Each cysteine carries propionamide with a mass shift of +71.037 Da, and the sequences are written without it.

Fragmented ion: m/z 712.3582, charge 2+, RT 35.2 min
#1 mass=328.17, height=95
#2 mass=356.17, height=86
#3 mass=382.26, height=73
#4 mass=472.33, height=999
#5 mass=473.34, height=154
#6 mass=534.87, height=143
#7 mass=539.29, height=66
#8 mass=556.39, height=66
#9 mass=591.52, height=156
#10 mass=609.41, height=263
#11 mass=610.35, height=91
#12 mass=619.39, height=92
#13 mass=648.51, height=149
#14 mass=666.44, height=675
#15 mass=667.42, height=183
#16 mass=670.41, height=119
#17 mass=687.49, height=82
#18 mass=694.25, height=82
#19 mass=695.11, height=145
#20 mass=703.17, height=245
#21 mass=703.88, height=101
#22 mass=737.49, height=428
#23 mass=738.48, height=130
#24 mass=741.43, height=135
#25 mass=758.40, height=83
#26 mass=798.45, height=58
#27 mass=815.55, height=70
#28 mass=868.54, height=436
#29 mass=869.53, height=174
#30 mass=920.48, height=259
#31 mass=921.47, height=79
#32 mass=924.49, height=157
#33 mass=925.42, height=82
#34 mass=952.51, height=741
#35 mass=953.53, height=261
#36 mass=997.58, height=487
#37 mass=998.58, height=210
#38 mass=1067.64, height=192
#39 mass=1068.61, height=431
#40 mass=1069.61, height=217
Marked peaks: 328.17 [a4+], 356.17 [b4+], 472.33 [y4+], 473.34 [y4+ 13C], 534.87 [y10++], 539.29 [b6-NH3+], 556.39 [b6+], 591.52 [y11++], 609.41 [y5+], 610.35 [y5+ 13C], 648.51 [y12++ or y6-H2O+], 666.44 [y6+], 667.42 [y6+ 13C], 670.41 [b7-NH3+], 687.49 [b7+], 737.49 [y7+], 738.48 [y7+ 13C], 741.43 [b8-NH3+], 758.40 [b8+], 798.45 [b9-NH3+], 815.55 [b9+], 868.54 [y8+], 869.53 [y8+ 13C], 924.49 [a10+], 952.51 [b10+], 953.53 [b10+ 13C], 997.58 [y9+], 998.58 [y9+ 13C], 1068.61 [y10+], 1069.61 [y10+ 13C]
First choice: GANLAEMAGHPSLR [99%]
Modified residues: none; Elemental formula: C59H98N20O19S; Calculated monoisotopic mass: 1422.7038 Da; Matched intensity: 84%; Bond coverage: 8 of 13; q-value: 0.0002; Order not shown by the fragments: G1-N3, P11-R14

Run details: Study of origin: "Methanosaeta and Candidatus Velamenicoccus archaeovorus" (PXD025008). Experimental condition: run type: fraction series; organism: Methanosaeta and Candidatus Velamenicoccus archaeovorus (enrichment culture); material: cells; medium: methanogenic medium with limonene as carbon source; extract: 10 000 S pellet (10kS cells); fraction: gel slice 02. Digestion enzyme: trypsin. Fragmentation by CID; spectra measured on LTQ Orbitrap Velos. Low-resolution MS/MS; allow 0.5 m/z on fragment masses.